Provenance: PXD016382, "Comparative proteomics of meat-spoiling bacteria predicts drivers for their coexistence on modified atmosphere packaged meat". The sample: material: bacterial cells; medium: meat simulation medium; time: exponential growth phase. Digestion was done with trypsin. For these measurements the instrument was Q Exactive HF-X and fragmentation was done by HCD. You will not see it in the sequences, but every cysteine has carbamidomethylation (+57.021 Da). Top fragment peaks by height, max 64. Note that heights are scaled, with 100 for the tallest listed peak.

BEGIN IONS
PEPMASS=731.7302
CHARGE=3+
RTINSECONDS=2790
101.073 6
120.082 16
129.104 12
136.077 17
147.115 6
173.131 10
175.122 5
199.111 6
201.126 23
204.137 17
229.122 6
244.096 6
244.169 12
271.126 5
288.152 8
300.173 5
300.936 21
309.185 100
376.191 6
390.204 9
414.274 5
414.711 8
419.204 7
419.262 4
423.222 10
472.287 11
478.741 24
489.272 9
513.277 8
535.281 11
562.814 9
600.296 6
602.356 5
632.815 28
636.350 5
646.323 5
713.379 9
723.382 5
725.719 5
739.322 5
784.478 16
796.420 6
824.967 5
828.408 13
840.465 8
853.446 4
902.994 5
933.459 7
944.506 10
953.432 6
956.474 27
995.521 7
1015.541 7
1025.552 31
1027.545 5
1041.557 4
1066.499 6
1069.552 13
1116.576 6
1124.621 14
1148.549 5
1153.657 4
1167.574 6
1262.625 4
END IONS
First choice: MRPTNIDQIVGQTHLVGEGK
ID confidence: 99%
Modified residues: none; Monoisotopic mass: 2192.1372 Da; Source protein: Replication-associated recombination protein A (RAK27_16415, A0AAW9JXB9); Protein positions: 9-28; Organism: Carnobacterium maltaromaticum; Order taken from the database: M1-R2, P3-N5, G11-Q12, T13-H14, G17-E18
Explained peaks:
- y10, 1025.552
- b8, 956.474
- b8²⁺, 478.741
- y2, 204.137
- y11, 1124.621
- b9, 1069.552
- b7, 828.408
- y1-H2O, 129.104
- b9²⁺, 535.281
- y18-H2O²⁺, 944.506
- y4, 390.204
- y5, 489.272
- b6, 713.379
- y11²⁺, 562.814
- y8, 840.465
- b7²⁺, 414.711
- y10²⁺, 513.277
- b2, 288.152
- b18²⁺, 995.521
- y1, 147.115
- internal-GEG, 244.096
- b14²⁺, 796.420
- imm(Q), 101.073
- b5, 600.296
- parent-H2O³⁺, 725.719
- b2-NH3, 271.126
- y6, 602.356
- a9, 1041.557